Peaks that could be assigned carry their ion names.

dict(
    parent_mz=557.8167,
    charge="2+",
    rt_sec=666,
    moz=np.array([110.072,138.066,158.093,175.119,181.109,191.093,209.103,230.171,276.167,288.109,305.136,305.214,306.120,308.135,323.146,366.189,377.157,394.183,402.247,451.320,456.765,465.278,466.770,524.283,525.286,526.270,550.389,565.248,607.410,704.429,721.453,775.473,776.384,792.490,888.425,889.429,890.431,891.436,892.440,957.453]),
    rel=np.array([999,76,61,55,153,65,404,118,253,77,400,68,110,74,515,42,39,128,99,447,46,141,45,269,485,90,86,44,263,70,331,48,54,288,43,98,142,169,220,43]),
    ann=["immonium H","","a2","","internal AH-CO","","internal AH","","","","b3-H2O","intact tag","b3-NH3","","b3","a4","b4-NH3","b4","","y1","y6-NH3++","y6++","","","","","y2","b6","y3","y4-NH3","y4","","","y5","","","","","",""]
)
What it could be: {"NAHANGVK[TMTpro]": "99%"}
Molecular formula: C41[13C]7H80N14[15N]2O14
Calculated mass: 1113.6215 Da
Mass error: -2.4 ppm
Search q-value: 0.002
Stretches of unproven order: N1-A2

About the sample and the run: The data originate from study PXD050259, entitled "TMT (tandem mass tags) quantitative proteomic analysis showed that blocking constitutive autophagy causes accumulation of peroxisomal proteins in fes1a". Material from Arabidopsis thaliana was analysed. Experimental condition: material: seedlings; medium: MS solid medium. Proteins were proteolysed with trypsin. Fragmentation: HCD; instrument: Q Exactive HF.